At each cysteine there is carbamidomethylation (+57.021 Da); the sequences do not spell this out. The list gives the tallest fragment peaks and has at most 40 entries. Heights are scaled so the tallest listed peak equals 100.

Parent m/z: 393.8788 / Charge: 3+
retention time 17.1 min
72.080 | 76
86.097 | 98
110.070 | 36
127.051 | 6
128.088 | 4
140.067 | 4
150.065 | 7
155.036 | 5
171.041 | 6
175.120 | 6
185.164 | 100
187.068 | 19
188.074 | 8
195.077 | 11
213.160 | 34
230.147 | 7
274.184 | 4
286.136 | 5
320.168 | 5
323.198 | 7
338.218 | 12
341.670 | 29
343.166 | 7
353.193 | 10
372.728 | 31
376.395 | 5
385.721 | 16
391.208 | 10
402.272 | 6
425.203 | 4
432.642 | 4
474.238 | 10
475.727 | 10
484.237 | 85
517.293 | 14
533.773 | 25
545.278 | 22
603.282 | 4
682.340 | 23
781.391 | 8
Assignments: [(175.12, "y1"), (474.24, "y4"), (545.28, "y5"), (682.34, "y6"), (341.67, "y6^2"), (781.39, "y7"), (391.21, "y7^2"), (484.24, "y9^2"), (533.77, "y10^2"), (213.16, "b2"), (475.73, "y9-NH3^2"), (185.16, "a2"), (72.08, "imm V"), (86.10, "imm L/I"), (110.07, "imm H")]
ID: LVGEVHAGNQR
Chance of being right: 99%
Runners-up: none in contention
Precursor error: -0.9 ppm
Taxon: Haloferax mediterranei
Precursor neutral mass: 1178.615 Da
Stretches of unproven order: G3-E4, G8-Q10

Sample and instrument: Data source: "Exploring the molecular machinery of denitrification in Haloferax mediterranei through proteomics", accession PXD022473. Sample origin: Haloferax mediterranei ATCC 33500. Digestion: trypsin. Ions fragmented via CID.